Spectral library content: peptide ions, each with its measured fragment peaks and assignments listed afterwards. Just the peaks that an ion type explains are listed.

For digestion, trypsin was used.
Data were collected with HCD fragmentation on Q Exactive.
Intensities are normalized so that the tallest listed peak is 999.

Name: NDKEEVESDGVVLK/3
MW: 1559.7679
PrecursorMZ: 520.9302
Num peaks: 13
102.055 794 imm E
129.102 568 y1-H2O
147.113 509 y1
260.197 680 y2
359.263 425 y3
470.186 246 b4-NH3
515.355 597 y5
616.261 860 b5
630.379 382 y6
715.324 529 b6
717.419 999 y7
828.444 269 y8-H2O
846.461 325 y8
Est. probability: 99%

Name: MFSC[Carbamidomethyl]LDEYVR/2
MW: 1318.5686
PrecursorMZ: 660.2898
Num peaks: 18
104.053 276 imm M
120.081 245 imm F
133.043 68 imm C(cam)
136.076 85 imm Y
175.119 217 y1
229.117 39 int LD
248.071 63 int SC[Carbamidomethyl]
251.121 772 a2
279.116 168 b2
366.149 62 b3
437.251 74 y3
566.293 279 y4
681.319 313 y5
794.403 298 y6
954.429 291 y7
1023.451 45 y8-H2O
1041.467 999 y8
1188.532 189 y9
Est. probability: 99%

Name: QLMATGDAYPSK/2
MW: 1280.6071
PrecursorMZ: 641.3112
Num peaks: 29
101.071 49 a1
104.053 308 imm M
129.102 156 y1-H2O
130.087 61 y1-NH3
136.076 138 imm Y
147.113 124 y1
214.155 444 a2
224.139 196 b2-H2O
225.123 69 b2-NH3
234.145 169 y2
242.150 183 b2
313.188 80 y3-H2O
331.198 999 y3
345.141 78 int ATGD
355.181 84 b3-H2O
356.164 280 b3-NH3
373.190 62 b3
427.203 53 b4-NH3
494.262 131 y4
565.297 126 y5
632.306 123 precursor-H2O++
680.326 51 y6
699.312 101 b7-H2O
737.350 186 y7
770.351 131 b8-H2O
838.399 238 y8
909.435 224 y9
933.407 135 b9-H2O
1040.472 260 y10
Est. probability: 99%

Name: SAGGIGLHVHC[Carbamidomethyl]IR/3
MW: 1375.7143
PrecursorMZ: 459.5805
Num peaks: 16
110.072 157 imm H
131.082 999 a2
159.076 302 b2
175.119 161 y1
285.157 113 int GGIG
308.172 85 int GLH
411.213 251 y6++
448.234 136 y3
496.267 217 y8++
552.807 61 y9++
581.322 77 y10++
585.293 474 y4
609.830 450 y11++
684.361 369 y5
821.421 319 y6
991.519 139 y8
Est. probability: 99%